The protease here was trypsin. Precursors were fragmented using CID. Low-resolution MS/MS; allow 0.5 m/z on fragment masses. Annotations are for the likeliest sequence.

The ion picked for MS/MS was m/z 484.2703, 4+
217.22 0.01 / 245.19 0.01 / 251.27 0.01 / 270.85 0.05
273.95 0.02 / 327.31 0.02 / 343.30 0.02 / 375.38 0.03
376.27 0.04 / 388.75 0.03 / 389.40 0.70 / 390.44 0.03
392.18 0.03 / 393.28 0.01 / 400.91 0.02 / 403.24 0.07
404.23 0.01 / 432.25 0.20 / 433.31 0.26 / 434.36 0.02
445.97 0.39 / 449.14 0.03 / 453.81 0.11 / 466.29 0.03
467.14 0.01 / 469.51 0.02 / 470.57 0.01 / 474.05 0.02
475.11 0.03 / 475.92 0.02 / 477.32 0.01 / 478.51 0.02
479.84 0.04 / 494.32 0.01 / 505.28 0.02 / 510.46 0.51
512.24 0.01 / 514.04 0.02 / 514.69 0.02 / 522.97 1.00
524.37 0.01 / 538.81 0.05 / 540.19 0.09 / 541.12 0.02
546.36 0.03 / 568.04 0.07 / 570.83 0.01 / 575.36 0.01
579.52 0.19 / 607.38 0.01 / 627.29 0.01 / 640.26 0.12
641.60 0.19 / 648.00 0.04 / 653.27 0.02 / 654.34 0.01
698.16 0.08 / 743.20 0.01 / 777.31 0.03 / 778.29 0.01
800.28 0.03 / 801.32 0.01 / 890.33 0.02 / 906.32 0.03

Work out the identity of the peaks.
* 522.97 = y8++
* 389.40 = b5++
* 445.97 = b6++
* 432.25 = y10+++
* 641.60 = b9++
* 579.52 = y9++
* 640.26 = b4
* 540.19 = y4
* 403.24 = y3
* 568.04 = b8++
* 648.00 = y10++
* 479.84 = p-H2O++++
* 777.31 = b5
* 800.28 = y6
* 890.33 = b6
* 541.12 = y4 M+1
* 404.23 = y3 M+1
* 801.32 = y6 M+1
* 778.29 = b5 M+1

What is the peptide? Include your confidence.
  [TMT6plex]-LPAEHIPFFLHNNR: 99%